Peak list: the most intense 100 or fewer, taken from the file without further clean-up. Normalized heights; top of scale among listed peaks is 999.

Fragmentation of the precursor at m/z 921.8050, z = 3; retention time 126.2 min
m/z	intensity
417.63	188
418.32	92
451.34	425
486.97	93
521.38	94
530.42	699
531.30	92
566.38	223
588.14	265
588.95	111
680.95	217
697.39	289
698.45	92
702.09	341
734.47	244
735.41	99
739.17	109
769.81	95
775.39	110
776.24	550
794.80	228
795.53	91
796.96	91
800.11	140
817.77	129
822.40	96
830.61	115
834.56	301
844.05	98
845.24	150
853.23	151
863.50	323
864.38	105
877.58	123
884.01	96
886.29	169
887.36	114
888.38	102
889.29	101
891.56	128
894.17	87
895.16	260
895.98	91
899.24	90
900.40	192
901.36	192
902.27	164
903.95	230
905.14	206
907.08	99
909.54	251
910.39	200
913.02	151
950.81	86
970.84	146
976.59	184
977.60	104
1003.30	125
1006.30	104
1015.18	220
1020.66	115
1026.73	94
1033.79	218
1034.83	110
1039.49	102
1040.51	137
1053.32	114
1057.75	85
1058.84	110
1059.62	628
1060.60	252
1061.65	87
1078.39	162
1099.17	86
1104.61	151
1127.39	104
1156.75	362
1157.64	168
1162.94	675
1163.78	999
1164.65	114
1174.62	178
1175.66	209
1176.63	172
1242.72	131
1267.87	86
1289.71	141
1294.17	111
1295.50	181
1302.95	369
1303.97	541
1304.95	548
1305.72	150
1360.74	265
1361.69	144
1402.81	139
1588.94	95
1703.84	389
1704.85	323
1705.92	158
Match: [+304.2071]-TVNDELQANIWDPQHMDK[+304.2071] picked at isotope +1 - 0.60; [+304.2071]-TVNDELQAN[+0.9840]IWDPQHMDK[+304.2071] - 0.10; something else - 0.30
Neutral mass: 2762.393 Da (M+1 peak)
Peaks accounted for (first sequence): y(1) at 451.34 | y(6) 2+ or y(10) 3+ at 530.42 | y(2) at 566.38 | y(8) 2+ at 680.95 | y(3) at 697.39 | y(3) M+1 at 698.45 | b(10) 2+ at 702.09 | b(4) at 734.47 | b(4) M+1 at 735.41 | y(4) at 834.56 | b(5) at 863.50 | b(5) M+1 at 864.38 | y(12) 2+ at 894.17 | y(13) 2+ at 950.81 | b(6) at 976.59 | b(6) M+1 at 977.60 | y(14) 2+ at 1015.18 | b(15) 2+ at 1033.79 | y(6) at 1059.62 | y(6) M+1 at 1060.60 | b(16) 2+ at 1099.17 | b(7) at 1104.61 | b(17) 2+ at 1156.75 | y(7) at 1174.62 | b(8) at 1175.66 | b(8) M+1 at 1176.63 | b(9) at 1289.71 | y(8) at 1360.74 | y(8) M+1 at 1361.69 | b(10) at 1402.81 | b(11) at 1588.94 | b(12) at 1703.84 | b(12) M+1 at 1704.85

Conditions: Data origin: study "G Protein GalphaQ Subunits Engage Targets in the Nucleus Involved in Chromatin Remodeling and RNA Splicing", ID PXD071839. Source species: Homo sapiens. Sample details: strain: HEK293A; material: cells; extract: streptavidin pulldown of biotinylated proteins; multiplexed conditions: Galphaq(Q209L)-TurboID, Galphaq(wild type)-TurboID, TurboID-CaaX control. The protease here was trypsin. Precursors were fragmented using CID; instrument: Orbitrap Fusion. Low-resolution MS/MS; allow 0.5 m/z on fragment masses.